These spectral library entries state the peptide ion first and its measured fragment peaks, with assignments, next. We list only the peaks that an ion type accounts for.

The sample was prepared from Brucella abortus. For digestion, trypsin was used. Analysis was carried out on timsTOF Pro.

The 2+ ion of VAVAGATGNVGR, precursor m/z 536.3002
[972.525]=8 "y_11"
[901.490]=30 "y_10"
[802.415]=98 "y_9"
[785.389]=4 "y_9-NH3"
[784.408]=4 "y_9-H2O"
[731.380]=100 "y_8"
[674.357]=19 "y_7"
[656.351]=3 "y_7-H2O"
[627.343]=3 "b_8"
[603.320]=41 "y_6"
[552.315]=6 "b_7-H2O"
[502.276]=22 "y_5"
[486.763]=3 "y_11²⁺"
[477.764]=3 "y_11-H2O²⁺"
[451.251]=3 "y_10²⁺"
[392.711]=3 "y_9-H2O²⁺"
[366.196]=3 "y_8²⁺"
[357.191]=4 "y_8-H2O²⁺"
[270.180]=21 "b_3"
Probability: 99%

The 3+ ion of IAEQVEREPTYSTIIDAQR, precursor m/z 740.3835
[2106.044]=66 "y_18"
[2035.017]=52 "y_17"
[2017.012]=9 "y_17-H2O"
[1905.981]=33 "y_16"
[1887.942]=9 "y_16-H2O"
[1678.841]=26 "y_14"
[1549.811]=14 "y_13"
[1385.671]=23 "b_12-H2O"
[1316.643]=11 "b_11"
[1264.660]=8 "y_11"
[1167.602]=7 "y_10"
[1153.591]=31 "b_10"
[1135.581]=15 "b_10-H2O"
[1066.555]=7 "y_9"
[1044.519]=6 "y_18-H2O²⁺"
[903.489]=40 "y_8"
[889.462]=27 "y_15²⁺"
[816.457]=25 "y_7"
[743.863]=12 "b_13-H2O²⁺"
[715.412]=39 "y_6"
[697.364]=5 "y_12²⁺"
[649.823]=8 "b_11-H2O²⁺"
[602.325]=100 "y_5"
[541.298]=12 "b_5"
[489.241]=25 "y_4"
[472.214]=5 "y_4-NH3"
[442.232]=6 "b_4"
[428.216]=7 "internal AEQV"
[374.217]=16 "y_3"
[314.167]=6 "b_3"
[303.178]=5 "y_2"
Probability: 99%

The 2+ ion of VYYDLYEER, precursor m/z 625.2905
[1150.495]=17 "y_8"
[1133.467]=2 "y_8-NH3"
[987.440]=100 "y_7"
[970.428]=5 "y_7-NH3"
[824.378]=59 "y_6"
[806.379]=2 "y_6-H2O"
[709.348]=22 "y_5"
[654.316]=2 "b_5"
[596.267]=32 "y_4"
[541.224]=4 "b_4"
[433.197]=1 "y_3"
[426.208]=7 "b_3"
[304.166]=4 "y_2"
Probability: 99%

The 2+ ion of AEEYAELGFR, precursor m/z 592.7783
[984.475]=73 "y_8"
[967.467]=8 "y_8-NH3"
[966.472]=6 "y_8-H2O"
[855.440]=45 "y_7"
[692.374]=100 "y_6"
[621.338]=69 "y_5"
[557.266]=9 "y_9²⁺"
[493.198]=12 "b_4"
[492.295]=21 "y_4"
[475.181]=16 "b_4-H2O"
[379.207]=25 "y_3"
[337.686]=4 "y_6-H2O²⁺"
[330.129]=44 "b_3"
[322.192]=3 "y_2"
[312.116]=5 "b_3-H2O"
[302.137]=4 "a_3"
Probability: 90%

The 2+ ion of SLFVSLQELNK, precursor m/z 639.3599
[1077.596]=44 "y_9"
[930.523]=56 "y_8"
[912.503]=6 "y_8-H2O"
[831.459]=100 "y_7"
[814.439]=7 "y_7-NH3"
[613.334]=13 "y_5-H2O"
[503.281]=8 "y_4"
[465.767]=9 "y_8²⁺"
[447.260]=6 "b_4"
[374.241]=9 "y_3"
[348.188]=9 "b_3"
Probability: 99%